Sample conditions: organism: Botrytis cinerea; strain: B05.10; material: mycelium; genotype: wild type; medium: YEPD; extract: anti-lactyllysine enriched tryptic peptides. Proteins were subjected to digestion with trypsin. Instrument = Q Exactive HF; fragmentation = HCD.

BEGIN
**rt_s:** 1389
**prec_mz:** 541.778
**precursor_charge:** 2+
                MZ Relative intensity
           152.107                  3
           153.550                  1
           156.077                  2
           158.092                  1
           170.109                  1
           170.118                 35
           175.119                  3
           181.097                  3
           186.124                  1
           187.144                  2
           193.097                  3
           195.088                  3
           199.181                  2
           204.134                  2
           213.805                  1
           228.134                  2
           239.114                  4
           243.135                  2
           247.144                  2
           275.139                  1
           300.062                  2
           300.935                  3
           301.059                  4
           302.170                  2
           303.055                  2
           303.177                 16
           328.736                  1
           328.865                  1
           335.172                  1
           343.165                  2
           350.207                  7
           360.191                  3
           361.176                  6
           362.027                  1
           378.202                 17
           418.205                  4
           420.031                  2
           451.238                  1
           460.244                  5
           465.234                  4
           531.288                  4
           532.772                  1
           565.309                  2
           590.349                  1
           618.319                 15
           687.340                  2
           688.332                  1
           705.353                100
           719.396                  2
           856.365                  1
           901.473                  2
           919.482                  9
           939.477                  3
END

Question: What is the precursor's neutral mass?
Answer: First m/z − 1.00728, then × 2: 1081.541 Da.

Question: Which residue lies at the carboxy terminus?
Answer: It is arginine (R).

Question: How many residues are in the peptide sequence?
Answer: It has 9 residues.

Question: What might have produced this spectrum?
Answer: YK[hydroxyisobutyryl]SSLDAGR, probability 90%

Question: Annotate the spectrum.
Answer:
705.353 → y7
378.202 → b2
303.177 → y3
618.319 → y6
919.482 → y8
350.207 → a2
361.176 → b2-NH3
460.244 → y8^2+
465.234 → b3
531.288 → y5
418.205 → y4
175.119 → y1
360.191 → b2-H2O
687.340 → y7-H2O
302.170 → int(K[hydroxyisobutyryl]S)
901.473 → y8-H2O
532.772 → p-H2O^2+
451.238 → y8-H2O^2+
688.332 → y7-NH3
158.092 → y1-NH3

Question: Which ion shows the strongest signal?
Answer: Peak at m/z 705.353, assigned y7: the last 7 residues (SSLDAGR), charge 1+.

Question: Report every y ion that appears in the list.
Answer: y1, y3, y4, y5, y6, y7 and y8.

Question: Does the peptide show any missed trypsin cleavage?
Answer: Zero.